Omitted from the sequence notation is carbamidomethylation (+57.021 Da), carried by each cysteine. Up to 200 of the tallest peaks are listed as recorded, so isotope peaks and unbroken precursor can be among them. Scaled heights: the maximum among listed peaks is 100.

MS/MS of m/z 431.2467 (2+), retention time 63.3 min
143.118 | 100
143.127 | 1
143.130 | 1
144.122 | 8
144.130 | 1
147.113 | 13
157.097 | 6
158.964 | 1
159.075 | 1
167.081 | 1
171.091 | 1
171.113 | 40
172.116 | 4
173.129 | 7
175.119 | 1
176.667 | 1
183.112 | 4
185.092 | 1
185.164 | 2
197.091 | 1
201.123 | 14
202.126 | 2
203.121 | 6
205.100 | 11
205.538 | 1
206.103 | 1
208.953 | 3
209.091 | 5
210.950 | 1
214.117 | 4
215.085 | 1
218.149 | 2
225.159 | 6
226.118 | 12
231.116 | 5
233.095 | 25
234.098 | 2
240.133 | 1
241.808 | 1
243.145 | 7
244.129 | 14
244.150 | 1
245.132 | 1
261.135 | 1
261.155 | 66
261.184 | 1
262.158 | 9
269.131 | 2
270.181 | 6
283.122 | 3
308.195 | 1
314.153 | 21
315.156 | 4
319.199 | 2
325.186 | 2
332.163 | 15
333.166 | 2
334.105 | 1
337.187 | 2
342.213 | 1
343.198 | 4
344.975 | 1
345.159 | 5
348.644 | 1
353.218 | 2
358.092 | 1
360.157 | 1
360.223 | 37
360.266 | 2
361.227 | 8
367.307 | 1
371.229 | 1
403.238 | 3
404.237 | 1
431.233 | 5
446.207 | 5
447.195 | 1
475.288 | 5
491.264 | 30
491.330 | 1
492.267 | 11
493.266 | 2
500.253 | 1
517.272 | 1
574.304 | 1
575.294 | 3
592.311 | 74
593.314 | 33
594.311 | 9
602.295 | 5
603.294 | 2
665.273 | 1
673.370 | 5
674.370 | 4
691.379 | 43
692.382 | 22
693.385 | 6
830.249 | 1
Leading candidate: GLVTMVNK [0.99]
Modified residues: none | Elemental formula: C37H68N10O11S | Precursor error: -0.1 ppm | Intensity explained: 87% | Bonds covered: 6 of 7 | Source protein: Small ribosomal subunit protein uS15 (rpsO, Q6MMS3) | Protein positions: 55-62 | Taxon: Bdellovibrio bacteriovorus | Residues whose order the peaks leave open: G1-L2
Marked peaks: a2 143.118, y5 592.311, y2 261.155, y6 691.379, b2 171.113, y3 360.223, y5 isotope 593.314, y4 491.264, int(TM) 233.095, y6 isotope 692.382, int(VTM-H2O) 314.153, int(VTM) 332.163, y2-NH3 244.129, int(VT) 201.123, y1 147.113, int(TM-CO) 205.100, y4 isotope 492.267, y2 isotope 262.158, a2 isotope 144.122, y3 isotope 361.227, int(VT-CO) 173.129, y2-H2O 243.145, y6 2nd isotope 693.385, b3 270.181, int(MV-CO) 203.121, int(VTMV) 431.233, int(TMVN) 446.207, int(MV) 231.116, y6-H2O 673.370, int(MVN) 345.159, int(VTM-H2O) isotope 315.156, y3-NH3 343.198, b2 isotope 172.116, y6-H2O isotope 674.370, int(VN) 214.117, int(VT-H2O) 183.112, int(TM) isotope 234.098, int(VT) isotope 202.126, int(VTM) isotope 333.166, y4 2nd isotope 493.266, y6-H2O^2 337.187, b4-H2O 353.218, y2-H2O isotope 244.150, y5-H2O 574.304, b4 371.229, int(TM-H2O) 215.085, y2-NH3 isotope 245.132, y3-H2O 342.213, int(TM-CO) isotope 206.103

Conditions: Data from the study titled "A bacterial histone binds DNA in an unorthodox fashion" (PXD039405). Sample details: organism: Bdellovibrio bacteriovorus; material: cells; extract: whole cell extract; method: Q Exactive, HCD, 120 min gradient. Proteins were digested with trypsin. How were the ions fragmented? By HCD.